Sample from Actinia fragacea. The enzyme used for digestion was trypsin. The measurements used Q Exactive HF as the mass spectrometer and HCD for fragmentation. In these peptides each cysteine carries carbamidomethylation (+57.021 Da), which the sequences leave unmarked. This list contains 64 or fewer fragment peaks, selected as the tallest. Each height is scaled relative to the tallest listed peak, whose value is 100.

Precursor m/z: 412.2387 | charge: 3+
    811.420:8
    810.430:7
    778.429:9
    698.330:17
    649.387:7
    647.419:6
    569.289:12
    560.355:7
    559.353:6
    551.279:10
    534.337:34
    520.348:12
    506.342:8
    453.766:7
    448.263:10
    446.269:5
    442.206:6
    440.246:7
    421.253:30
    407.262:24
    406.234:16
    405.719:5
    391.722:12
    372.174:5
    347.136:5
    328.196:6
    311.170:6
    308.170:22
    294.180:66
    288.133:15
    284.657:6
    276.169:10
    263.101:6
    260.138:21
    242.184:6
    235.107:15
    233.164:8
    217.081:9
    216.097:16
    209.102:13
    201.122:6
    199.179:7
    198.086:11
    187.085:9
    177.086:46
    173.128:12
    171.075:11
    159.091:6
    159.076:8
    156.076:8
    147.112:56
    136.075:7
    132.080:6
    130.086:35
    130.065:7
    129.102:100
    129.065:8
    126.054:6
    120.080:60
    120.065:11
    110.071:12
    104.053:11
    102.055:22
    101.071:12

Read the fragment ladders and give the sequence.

The precursor has m/z 412.2387 and charge 3+, which gives a neutral mass of 1233.694 Da.

y series, C-terminal residue first, counted from water plus a proton (19.018):
y1 147.112: +128.094 = K
y2 294.180: +147.068 = F
y3 407.262: +113.082 = L/I
y4 520.348: +113.086 = L/I
y5 649.387: +129.039 = E
y6 778.429: +129.042 = E
The whole peptide (MH+) lies 456.27 above the last y ion, matching a gap (residues unknown)

Sequence with mass gaps: <gap 456.27>EELLFK. I and L are not distinguished.

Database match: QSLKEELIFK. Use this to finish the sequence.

456.27 Da is QSLK, whose residues add up to 456.270.
Its calculated mass is 1233.697 Da, and the precursor gives 1233.694.

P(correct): 99%
Peak labels: {"129.102": "y1-H2O+", "294.180": "y2+", "120.080": "imm F", "147.112": "y1+", "130.086": "y1-NH3+", "407.262": "y3+", "102.055": "imm E", "698.330": "b6-NH3+", "406.234": "precursor-H2O+++", "216.097": "b2+", "569.289": "b5-NH3+", "520.348": "y4+", "101.071": "a1+", "173.128": "internal SL-CO", "198.086": "b2-H2O+", "276.169": "y2-H2O+", "778.429": "y6+", "811.420": "b7-NH3+", "810.430": "b7-H2O+", "453.766": "y7++", "440.246": "b4-NH3+", "649.387": "y5+", "201.122": "internal SL", "242.184": "internal LK", "311.170": "b3-H2O+", "284.657": "b5-H2O++", "405.719": "b7-H2O++", "372.174": "internal EEL"}